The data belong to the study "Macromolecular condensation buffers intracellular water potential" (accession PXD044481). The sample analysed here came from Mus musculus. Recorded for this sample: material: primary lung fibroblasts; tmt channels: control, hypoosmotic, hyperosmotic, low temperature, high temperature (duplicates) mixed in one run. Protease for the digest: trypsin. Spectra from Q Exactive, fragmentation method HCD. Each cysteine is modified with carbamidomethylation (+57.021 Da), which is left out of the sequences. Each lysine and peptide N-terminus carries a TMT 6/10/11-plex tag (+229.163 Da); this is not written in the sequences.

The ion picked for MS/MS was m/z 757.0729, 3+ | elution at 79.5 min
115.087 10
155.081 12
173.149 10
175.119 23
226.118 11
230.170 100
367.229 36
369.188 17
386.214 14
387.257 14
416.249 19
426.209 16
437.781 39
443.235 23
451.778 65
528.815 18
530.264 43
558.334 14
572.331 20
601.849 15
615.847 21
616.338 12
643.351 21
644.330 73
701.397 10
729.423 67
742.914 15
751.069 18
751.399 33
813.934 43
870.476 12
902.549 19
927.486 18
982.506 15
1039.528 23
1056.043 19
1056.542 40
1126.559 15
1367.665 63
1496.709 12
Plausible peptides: {"WKEPGSSGPQNLSGPGGR": "99%"}
Modified residues: only the fixed ones | Formula: C93[13C]8H159N27[15N]2O30 | Monoisotopic mass: 2268.2017 Da | Precursor mass error: -2.1 ppm | Matched intensity: 66% | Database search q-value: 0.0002 | Precursor neutral mass: 2268.197 Da | Residues the ladder does not order: P4-G5, P9-N11, P15-G17
Ions assigned: 155.081 (int PG), 175.119 (y1), 226.118 (int PQ), 230.170 (whole tag), 369.188 (y4-NH3), 386.214 (y4), 387.257 (b2++), 416.249 (b1), 426.209 (y5-NH3), 443.235 (y5), 451.778 (b3++), 528.815 (b5++), 530.264 (y6), 572.331 (b6++), 615.847 (b7++), 643.351 (y7), 751.069 (parent-H2O+++), 751.399 (parent-NH3+++), 813.934 (b11++), 870.476 (b12++), 902.549 (b3), 927.486 (y17++), 982.506 (y10), 1039.528 (y11), 1126.559 (y12), 1367.665 (y15), 1496.709 (y16)